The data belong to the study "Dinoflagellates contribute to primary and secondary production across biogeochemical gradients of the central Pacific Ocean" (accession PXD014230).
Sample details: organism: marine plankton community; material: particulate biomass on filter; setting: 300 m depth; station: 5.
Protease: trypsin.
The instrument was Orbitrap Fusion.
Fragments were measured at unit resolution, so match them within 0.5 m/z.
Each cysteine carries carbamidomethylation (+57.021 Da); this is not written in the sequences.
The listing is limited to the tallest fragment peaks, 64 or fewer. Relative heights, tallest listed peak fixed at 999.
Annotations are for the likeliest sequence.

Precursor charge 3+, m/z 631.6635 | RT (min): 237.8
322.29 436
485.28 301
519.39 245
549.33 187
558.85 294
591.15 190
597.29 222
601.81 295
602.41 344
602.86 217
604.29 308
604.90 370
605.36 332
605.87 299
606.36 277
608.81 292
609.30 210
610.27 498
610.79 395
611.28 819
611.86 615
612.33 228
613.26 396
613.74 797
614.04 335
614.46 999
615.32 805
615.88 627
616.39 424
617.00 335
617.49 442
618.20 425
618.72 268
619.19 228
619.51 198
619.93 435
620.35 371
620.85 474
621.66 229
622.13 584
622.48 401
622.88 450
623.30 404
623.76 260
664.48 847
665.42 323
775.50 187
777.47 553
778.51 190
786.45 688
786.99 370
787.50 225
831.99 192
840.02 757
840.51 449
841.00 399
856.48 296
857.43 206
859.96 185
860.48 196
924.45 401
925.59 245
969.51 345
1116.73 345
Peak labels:
- 322.29: y2
- 549.33: y4
- 664.48: y5
- 777.47: y6
- 924.45: y7
- 519.39: y8 2+
- 775.50: y13 2+
- 840.02: y14 2+
- 856.48: b8
- 969.51: b9
- 485.28: b9 2+
- 1116.73: b10
- 558.85: b10 2+
- 786.45: b14 2+
- 859.96: b15 2+
- 665.42: y5 M+1
- 778.51: y6 M+1
- 857.43: b8 M+1
- 925.59: y7 M+1
ID: (+28.03)-DAEGQDVLLFIDNIFR
ID confidence: strong
Modifications: dimethylation on the N-terminus
Formula: C86H133N21O27
Theoretical neutral mass: 1891.9680 Da
Error: +0.4 ppm
Backbone bonds with an ion: 9 of 15
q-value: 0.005
Observed mass: 1891.969 Da
Stretches of unproven order: D1-A2, G4-L8, N13-I14